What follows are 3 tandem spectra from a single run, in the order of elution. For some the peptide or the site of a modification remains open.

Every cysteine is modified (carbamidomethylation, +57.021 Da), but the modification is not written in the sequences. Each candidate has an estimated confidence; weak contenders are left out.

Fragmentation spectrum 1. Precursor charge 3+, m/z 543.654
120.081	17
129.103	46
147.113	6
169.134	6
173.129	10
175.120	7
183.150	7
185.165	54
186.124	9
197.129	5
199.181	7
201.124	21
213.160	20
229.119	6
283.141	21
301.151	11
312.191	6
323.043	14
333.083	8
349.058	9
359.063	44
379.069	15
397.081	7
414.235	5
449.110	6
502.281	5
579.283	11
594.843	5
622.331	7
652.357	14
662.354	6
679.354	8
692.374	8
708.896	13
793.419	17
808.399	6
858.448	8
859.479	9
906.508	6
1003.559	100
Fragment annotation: none
Possible peptides: no reliable match

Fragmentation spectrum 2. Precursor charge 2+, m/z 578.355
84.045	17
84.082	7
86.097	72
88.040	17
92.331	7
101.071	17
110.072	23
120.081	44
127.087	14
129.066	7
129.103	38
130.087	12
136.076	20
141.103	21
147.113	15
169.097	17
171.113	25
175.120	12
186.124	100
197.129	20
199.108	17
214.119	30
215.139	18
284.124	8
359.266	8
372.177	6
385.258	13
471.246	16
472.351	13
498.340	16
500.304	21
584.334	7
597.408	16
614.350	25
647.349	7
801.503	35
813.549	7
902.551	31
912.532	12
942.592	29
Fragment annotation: 147.113 y1, 359.266 y3, 472.351 y4, 813.549 y7, 942.592 y8, 214.119 b2, 129.103 y1-H2O, 130.087 y1-NH3, 186.124 a2, 372.177 internal EEL, 471.246 internal VEEL, 84.045 immonium E-H2O, 84.082 immonium K-NH3, 86.097 immonium L/I
Possible peptides:
1. NVEELVIVLK - 85%
Monoisotopic mass: 1154.6911 Da
From protein: Coatomer subunit beta (Copb1, Q9JIF7)
Species: Mus musculus

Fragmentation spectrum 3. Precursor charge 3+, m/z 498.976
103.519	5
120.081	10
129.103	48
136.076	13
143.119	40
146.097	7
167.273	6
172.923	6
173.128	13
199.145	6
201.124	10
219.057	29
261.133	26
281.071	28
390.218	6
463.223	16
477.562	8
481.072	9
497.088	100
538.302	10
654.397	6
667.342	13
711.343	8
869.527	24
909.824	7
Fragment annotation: none
Possible peptides: unassigned

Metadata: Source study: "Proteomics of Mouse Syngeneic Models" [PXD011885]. The analysed material came from Mus musculus. Ten commonly used mouse syngeneic tumor models were characterised by proteomics, alongside genomics and transcriptomics, to compare them with human tumors for immuno-oncology model selection. Cells grown in vitro and tumors grown in immunocompetent strain-matched mice were split into membrane-enriched and soluble fractions. These runs are membrane fractions, one per model. Recorded for this sample: strain: A20; tumor type: B cell lymphoma; extract: membrane-enriched fraction. Proteolysis was carried out with trypsin. Fragment spectra were generated by HCD and measured on Q Exactive.